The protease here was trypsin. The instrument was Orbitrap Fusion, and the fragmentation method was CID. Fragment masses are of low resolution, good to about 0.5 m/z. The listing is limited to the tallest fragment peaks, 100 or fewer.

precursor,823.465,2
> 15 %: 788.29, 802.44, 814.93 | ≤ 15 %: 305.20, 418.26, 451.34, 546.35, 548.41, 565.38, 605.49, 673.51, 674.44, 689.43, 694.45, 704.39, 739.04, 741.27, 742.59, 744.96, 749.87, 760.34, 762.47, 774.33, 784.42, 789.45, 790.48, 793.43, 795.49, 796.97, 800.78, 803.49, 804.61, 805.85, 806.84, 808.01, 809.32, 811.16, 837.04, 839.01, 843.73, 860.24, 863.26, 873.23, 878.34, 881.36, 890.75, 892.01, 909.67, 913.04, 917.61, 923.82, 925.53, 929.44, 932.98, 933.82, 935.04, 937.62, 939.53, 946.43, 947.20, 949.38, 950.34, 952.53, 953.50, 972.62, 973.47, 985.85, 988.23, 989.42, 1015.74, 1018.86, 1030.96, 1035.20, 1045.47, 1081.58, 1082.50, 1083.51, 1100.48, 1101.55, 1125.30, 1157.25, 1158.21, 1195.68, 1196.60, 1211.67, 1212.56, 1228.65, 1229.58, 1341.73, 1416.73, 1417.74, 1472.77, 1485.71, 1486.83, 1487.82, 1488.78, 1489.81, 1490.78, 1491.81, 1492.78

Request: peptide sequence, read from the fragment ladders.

Precursor m/z = 823.465, charge = 2+, neutral mass = 1644.915 Da.

The y series is read from the C-terminus and starts from water plus a proton (19.018):
y1 451.34: +432.32 = K(+304.21)
y2 565.38: +114.04 = N
y3 694.45: +129.07 = E
y5 972.62: +278.17 = a gap (could be D + Y, or F + M, or M + M(+15.99), in either order)
y7 1228.65: +256.03 = possibly Q + Q
How far from the last y ion to MH+? 417.27 = L/I with the terminal +304.21

The b series goes from the N-terminus, and its starting value is a proton (1.007):
b1 418.26: +417.25 = L/I with the terminal +304.21
b2 546.35: +128.09 = Q
b3 674.44: +128.09 = Q
b5 952.53: +278.09 = a gap (could be D + Y, or F + M, or M + M(+15.99), in either order)
b6 1081.58: +129.05 = E
b7 1195.68: +114.10 = N
Final b -> MH+ less water: 432.23 = K(+304.21)

The steps fix [+304.2071]-LQQ(278.09 Da)ENK[+304.2071], where a mass stands for residues that they leave open. Each L may be isoleucine.

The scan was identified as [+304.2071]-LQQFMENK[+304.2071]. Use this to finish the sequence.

FM accounts for the 278.09 gap (calc. 278.109).
Whole peptide: calculated 1644.915 Da, measured 1644.915.

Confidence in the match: 0.95
Peak annotations: 1081.58 = b6; 418.26 = b1; 674.44 = b3; 972.62 = y5; 451.34 = y1; 565.38 = y2; 546.35 = b2; 1228.65 = y7; 952.53 = b5; 1083.51 = y6-NH3; 1195.68 = b7; 694.45 = y3; 1229.58 = y7 13C; 1196.60 = b7 13C; 973.47 = y5 13C; 548.41 = y2-NH3; 1211.67 = y7-NH3; 953.50 = b5 13C; 1212.56 = y7-NH3 13C